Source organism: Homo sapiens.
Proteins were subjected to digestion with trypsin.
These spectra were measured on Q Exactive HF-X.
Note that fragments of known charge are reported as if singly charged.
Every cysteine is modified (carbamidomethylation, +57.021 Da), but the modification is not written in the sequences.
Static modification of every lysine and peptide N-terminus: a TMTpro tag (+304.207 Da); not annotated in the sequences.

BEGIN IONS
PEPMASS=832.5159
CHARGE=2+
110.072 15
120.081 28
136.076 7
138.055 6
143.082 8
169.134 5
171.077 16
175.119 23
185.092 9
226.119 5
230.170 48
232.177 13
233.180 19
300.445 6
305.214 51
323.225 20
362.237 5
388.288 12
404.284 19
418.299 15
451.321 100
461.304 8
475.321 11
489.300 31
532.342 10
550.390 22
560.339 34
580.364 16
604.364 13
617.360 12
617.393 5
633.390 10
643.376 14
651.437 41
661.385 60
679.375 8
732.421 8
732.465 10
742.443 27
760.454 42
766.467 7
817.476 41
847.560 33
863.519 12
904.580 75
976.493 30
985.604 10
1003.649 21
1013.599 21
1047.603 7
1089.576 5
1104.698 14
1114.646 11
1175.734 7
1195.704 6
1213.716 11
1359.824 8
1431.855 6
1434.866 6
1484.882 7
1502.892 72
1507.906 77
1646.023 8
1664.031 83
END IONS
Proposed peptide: PSATVGPVTVK
Confidence: secure, 99%
Alternative assignments: -
Modifications: only the fixed ones
Theoretical neutral mass: 1663.0166 Da
Explained intensity: 56%
Backbone bonds with an ion: 8 of 10
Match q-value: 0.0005
Protein's organism: Homo sapiens
Residues whose order the peaks leave open: P1-S2, P7-V8
Peak annotations: 305.214 = whole tag, 451.321 = y1, 461.304 = a2, 489.300 = b2, 532.342 = a3, 550.390 = y2, 560.339 = b3, 633.390 = a4, 643.376 = b4-H2O, 651.437 = y3, 661.385 = b4, 742.443 = b5-H2O, 760.454 = b5, 817.476 = b6, 847.560 = y5, 904.580 = y6, 985.604 = a8, 1003.649 = y7, 1013.599 = b8, 1104.698 = y8, 1114.646 = b9, 1175.734 = y9, 1195.704 = b10-H2O, 1213.716 = b10, 1664.031 = precursor